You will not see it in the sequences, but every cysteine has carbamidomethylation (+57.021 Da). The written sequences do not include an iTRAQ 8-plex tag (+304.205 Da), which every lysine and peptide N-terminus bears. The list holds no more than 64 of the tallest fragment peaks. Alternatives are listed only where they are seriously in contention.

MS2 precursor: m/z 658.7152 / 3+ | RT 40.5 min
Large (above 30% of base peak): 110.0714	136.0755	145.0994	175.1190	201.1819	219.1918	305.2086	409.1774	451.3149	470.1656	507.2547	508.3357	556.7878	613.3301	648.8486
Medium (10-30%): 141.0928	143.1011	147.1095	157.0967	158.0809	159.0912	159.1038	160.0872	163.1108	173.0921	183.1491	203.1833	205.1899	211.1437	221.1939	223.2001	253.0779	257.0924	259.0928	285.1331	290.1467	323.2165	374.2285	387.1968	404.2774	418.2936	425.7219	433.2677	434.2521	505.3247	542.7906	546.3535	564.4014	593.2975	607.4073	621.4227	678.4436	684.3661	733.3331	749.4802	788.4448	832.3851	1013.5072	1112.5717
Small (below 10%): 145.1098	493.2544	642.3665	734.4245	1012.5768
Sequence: MREEYVLAAVGK, near certain, 99%
Modified residues: only the fixed ones
Neutral mass: 1973.124 Da
Fragment annotation: imm Y (136.08); b(4) 2+ (425.72); y(1) (451.31); b(5) 2+ (507.25); y(2) (508.34); b(6) 2+ (556.79); y(3) (607.41); b(7) 2+ (613.33); b(8) 2+ (648.85); y(4) (678.44); b(9) 2+ (684.37); y(5) (749.48); b(5) (1013.51); b(6) (1112.57)

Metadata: This sample is of Penaeus vannamei origin. Sample details: material: hepatopancreas; treatment: white spot syndrome virus infection; time: 12 h post infection. Digest: trypsin. Data acquired on Q Exactive HF.